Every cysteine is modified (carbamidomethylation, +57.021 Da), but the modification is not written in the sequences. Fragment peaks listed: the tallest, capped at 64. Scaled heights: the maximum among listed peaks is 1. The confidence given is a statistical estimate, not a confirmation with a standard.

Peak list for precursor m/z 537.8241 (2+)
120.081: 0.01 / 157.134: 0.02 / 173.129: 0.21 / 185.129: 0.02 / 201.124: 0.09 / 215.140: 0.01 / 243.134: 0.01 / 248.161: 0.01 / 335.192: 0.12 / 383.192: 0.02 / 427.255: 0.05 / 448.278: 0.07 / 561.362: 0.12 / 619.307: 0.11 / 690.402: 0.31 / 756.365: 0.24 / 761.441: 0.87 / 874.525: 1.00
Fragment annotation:
874.525	y8
761.441	y7
690.402	y6
173.129	a2
335.192	y3
561.362	y5
201.124	b2
448.278	y4
427.255	internal IIAE
185.129	internal IA
157.134	internal IA-28
215.140	internal EL-28
248.161	y2
243.134	internal EL
Proposed sequence: SIIAELLSTK (almost certain)
Matched intensity: 88%; Cleavages seen: 7 of 9; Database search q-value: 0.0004; Taxon: Homo sapiens; Observed mass: 1073.634 Da; Termini: one end was not made by the enzyme; Stretches of unproven order: S1-I2, T9-K10

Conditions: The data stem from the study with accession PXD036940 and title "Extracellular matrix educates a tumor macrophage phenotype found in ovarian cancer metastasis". Species sampled: Homo sapiens. Experimental condition: clinical group: ovarian cancer metastasis; extract: ECM enrichment, urea solubilization, trypsin digest. The peptides result from digestion with trypsin. Measurements were performed with Q Exactive as the instrument.